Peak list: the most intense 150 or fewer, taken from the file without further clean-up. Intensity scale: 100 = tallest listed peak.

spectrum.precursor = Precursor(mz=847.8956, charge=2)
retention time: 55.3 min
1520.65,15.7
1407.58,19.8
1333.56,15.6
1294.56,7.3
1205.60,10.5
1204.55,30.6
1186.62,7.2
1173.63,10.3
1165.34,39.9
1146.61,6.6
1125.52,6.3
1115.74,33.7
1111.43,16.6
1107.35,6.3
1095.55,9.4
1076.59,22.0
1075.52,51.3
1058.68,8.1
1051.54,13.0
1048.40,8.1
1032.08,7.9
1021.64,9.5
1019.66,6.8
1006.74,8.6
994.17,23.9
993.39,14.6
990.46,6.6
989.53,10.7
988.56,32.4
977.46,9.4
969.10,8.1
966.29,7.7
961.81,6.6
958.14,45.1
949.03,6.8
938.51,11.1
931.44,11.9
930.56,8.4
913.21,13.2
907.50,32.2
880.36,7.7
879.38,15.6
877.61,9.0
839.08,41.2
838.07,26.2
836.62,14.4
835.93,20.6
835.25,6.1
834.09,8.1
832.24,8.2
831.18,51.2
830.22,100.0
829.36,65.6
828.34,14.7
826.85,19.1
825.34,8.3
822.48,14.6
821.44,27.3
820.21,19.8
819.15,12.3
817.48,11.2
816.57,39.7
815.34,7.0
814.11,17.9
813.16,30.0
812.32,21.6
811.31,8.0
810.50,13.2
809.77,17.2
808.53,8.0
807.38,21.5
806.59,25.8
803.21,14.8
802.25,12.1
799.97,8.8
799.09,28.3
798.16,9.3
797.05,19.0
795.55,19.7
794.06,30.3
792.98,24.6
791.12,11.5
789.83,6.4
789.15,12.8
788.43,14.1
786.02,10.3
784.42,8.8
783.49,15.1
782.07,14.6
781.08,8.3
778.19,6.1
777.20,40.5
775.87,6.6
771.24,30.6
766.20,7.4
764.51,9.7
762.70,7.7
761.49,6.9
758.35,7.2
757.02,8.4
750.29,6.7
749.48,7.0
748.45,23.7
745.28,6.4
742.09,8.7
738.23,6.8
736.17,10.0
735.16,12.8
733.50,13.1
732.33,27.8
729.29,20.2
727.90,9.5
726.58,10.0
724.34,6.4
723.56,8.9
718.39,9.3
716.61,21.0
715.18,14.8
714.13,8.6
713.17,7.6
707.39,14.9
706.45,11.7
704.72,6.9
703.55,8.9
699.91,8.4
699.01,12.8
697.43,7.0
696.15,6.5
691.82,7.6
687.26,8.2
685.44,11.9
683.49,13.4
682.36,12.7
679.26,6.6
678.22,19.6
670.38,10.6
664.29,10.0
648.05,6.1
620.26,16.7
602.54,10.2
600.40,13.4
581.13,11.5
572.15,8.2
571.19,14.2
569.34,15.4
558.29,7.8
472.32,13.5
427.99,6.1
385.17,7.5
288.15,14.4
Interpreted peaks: {"288.15": "y2", "472.32": "y4", "600.40": "y5", "620.26": "b5", "707.39": "b6", "729.29": "y6", "764.51": "b7", "816.57": "y7", "817.48": "y7 isotope", "839.08": "p-H2O++", "879.38": "b8", "880.36": "b8 isotope", "931.44": "y8", "966.29": "b9", "988.56": "y9", "989.53": "y9 isotope", "1075.52": "y10", "1076.59": "y10 isotope", "1095.55": "b10", "1186.62": "y11-H2O", "1204.55": "y11", "1205.60": "y11 isotope", "1294.56": "b12", "1333.56": "y12", "1407.58": "b13", "1520.65": "b14"}
Peptide call: FDVEESGDSEQALLR, 99%
Modifications: none; Elemental formula: C71H111N19O29; Monoisotopic mass: 1693.7795 Da; Error: -1.7 ppm; Intensity explained: 21%; Neutral mass: 1693.777 Da; Order not shown by the fragments: F1-V3

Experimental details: Digestion: trypsin. Fragmented using CID. MS2 resolution: low (0.5 m/z tolerance).